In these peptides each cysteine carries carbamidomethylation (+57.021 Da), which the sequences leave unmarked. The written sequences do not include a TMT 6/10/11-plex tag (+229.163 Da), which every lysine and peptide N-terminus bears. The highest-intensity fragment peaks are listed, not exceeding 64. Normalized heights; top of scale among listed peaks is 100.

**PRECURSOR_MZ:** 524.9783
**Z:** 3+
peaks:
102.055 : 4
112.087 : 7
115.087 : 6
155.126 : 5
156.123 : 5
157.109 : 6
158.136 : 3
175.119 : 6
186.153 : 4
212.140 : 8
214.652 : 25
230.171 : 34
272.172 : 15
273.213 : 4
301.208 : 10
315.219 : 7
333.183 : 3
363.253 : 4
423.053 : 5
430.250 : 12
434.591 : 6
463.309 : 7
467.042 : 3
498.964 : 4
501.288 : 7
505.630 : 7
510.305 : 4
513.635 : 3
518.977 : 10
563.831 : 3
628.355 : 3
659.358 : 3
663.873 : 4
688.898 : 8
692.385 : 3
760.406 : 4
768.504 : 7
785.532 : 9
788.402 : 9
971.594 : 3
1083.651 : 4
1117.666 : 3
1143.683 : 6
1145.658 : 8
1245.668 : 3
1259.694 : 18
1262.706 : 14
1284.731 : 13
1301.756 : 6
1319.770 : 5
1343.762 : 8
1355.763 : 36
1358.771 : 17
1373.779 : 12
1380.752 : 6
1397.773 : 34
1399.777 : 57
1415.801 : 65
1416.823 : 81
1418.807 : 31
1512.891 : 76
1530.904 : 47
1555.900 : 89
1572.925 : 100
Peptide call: AEATGEKRPR
Confidence: probable
Formula: C61[13C]8H119N19[15N]2O20; Monoisotopic mass: 1571.9149 Da; Explained intensity: 29%; Bond coverage: 9 of 9; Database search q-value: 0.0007; Protein match: High mobility group protein HMGI-C (HMGA2, P52926); Taxon: Homo sapiens
Explained peaks: y(1) 175.119 | y(2) 272.172 | y(4) 785.532 | y(6) 971.594 | y(8) 1143.683 | b(1) 301.208 | b(2) 430.250 | b(3) 501.288 | b(5) 659.358 | b(6) 788.402 | b(7) 1145.658 | b(8) 1301.756 | y(1)-H2O 157.109 | y(4)-NH3 768.504 | y(8)-NH3++ 563.831 | y(9)-NH3++ 628.355 | b(8)-NH3 1284.731 | a(1) 273.213 | a(6) 760.406 | a(7) 1117.666 | precursor-H2O+++ 518.977 | precursor 1572.925 | imm E 102.055 | imm R-NH3 112.087 | intact tag 230.171

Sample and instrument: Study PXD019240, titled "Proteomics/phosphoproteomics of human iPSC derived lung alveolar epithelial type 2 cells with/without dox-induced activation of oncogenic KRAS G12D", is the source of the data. This sample is of Homo sapiens origin. Enzyme: trypsin. Instrument: Q Exactive HF-X. Fragment peaks have been charge-reduced to 1+ wherever their charge could be determined.